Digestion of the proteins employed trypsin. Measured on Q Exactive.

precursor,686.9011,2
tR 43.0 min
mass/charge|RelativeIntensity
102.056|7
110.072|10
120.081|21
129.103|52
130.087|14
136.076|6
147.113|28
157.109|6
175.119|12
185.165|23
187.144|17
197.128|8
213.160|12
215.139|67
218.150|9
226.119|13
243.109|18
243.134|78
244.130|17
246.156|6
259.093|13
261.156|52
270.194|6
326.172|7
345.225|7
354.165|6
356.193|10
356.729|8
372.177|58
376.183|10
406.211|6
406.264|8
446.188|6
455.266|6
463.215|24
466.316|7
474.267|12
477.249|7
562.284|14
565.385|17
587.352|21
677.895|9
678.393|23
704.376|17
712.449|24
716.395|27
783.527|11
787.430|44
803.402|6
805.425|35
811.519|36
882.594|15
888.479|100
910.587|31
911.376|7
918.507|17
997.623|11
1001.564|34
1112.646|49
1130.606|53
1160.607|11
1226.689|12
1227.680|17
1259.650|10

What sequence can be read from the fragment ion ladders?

Since the precursor at m/z 686.9011 has charge 2+, its neutral mass is 1371.788 Da.

y series read C-terminus first; origin at water plus a proton (19.018):
y1 147.113: +128.095 = K
y2 261.156: +114.043 = N
y3 376.183: +115.027 = D
y4 463.215: +87.032 = S
y5 562.284: +99.069 = V
MH+ exceeds the last y ion by 810.51, corresponding to a gap, not read here

b series (read from the N-terminus; start 1.007, a proton):
b2 270.194: +269.187 = a gap, perhaps L/I + R
b4 466.316: +196.122 = a gap, perhaps P + V
b5 565.385: +99.069 = V
b6 712.449: +147.064 = F
b7 811.519: +99.070 = V
b8 910.587: +99.068 = V
b9 997.623: +87.036 = S
b10 1112.646: +115.023 = D
b11 1226.689: +114.043 = N
How far from the last b ion to MH+ minus water? 128.10 = K

Result: [gap 269.187][gap 196.122]VFVVSDNK, incomplete where a mass is shown.

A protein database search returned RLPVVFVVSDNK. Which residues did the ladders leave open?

RL weighs 269.185, for the gap of 269.187.
PV weighs 196.121, for the gap of 196.122.
Calculated mass 1371.787 Da; observed 1371.788 Da.

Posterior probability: 99%
Interpreted peaks: 147.113 = y(1), 261.156 = y(2), 376.183 = y(3), 463.215 = y(4), 562.284 = y(5), 270.194 = b(2), 466.316 = b(4), 565.385 = b(5), 712.449 = b(6), 356.729 = b(6)^2, 811.519 = b(7), 406.264 = b(7)^2, 910.587 = b(8), 997.623 = b(9), 1112.646 = b(10), 1226.689 = b(11), 129.103 = y(1)-H2O, 130.087 = y(1)-NH3, 244.130 = y(2)-NH3, 446.188 = y(4)-NH3, 783.527 = a(7), 882.594 = a(8), 677.895 = precursor-H2O^2, 678.393 = precursor-NH3^2, 120.081 = immonium F, 1227.680 = b(11) 13C
Another precursor seems to contribute: VINQLTGGLAGMAK (2+, m/z 686.89): 213.160 = b(2), 218.150 = y(2), 406.211 = y(4), 455.266 = b(4), 477.249 = y(5), 704.376 = y(8), 805.425 = y(9), 918.507 = y(10), 1160.607 = y(12)